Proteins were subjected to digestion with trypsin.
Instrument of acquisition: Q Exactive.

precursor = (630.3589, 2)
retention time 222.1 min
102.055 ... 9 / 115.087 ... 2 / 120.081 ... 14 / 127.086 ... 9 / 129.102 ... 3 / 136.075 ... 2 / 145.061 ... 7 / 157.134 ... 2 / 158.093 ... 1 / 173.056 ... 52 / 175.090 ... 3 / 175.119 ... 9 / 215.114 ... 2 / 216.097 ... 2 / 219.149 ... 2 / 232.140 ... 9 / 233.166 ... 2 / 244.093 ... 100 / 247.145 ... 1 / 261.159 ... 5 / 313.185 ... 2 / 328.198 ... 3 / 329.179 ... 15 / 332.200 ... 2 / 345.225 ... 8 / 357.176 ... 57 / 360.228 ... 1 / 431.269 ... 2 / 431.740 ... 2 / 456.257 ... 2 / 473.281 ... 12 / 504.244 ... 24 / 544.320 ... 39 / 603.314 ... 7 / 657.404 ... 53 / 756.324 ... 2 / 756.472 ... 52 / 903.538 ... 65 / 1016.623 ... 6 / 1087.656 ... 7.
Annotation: y1 +R = 175.119 | y2 +G = 232.140 | y3 +L = 345.225 | y4 +Q = 473.281 | y5 +A = 544.320 | y6 +L = 657.404 | y7 +V = 756.472 | y8 +F = 903.538 | y9 +L = 1016.623 | y10 +A = 1087.656 | b1 +[Carbamyl]-E = 173.056 | b2 +A = 244.093 | b3 +L = 357.176 | b4 +F = 504.244 | b5 +V = 603.314 | y1-NH3 = 158.093 | y2-NH3 = 215.114 | y3-NH3 = 328.198 | y4-NH3 = 456.257 | a1 = 145.061 | a2 = 216.097 | a3 = 329.179 | internal FV-CO = 219.149 | internal LF-CO = 233.166 | internal FV = 247.145 | internal LF = 261.159 | internal LAQ = 313.185 | internal LFV = 360.228 | immonium E = 102.055 | immonium F = 120.081
Suggested sequence: [Carbamyl]-EALFVLAQLGR (prob. 0.90)
Formula: C57H94N16O16; Calculated monoisotopic mass: 1258.7034 Da; Precursor error: -0.1 ppm; Backbone bonds with an ion: 10 of 10; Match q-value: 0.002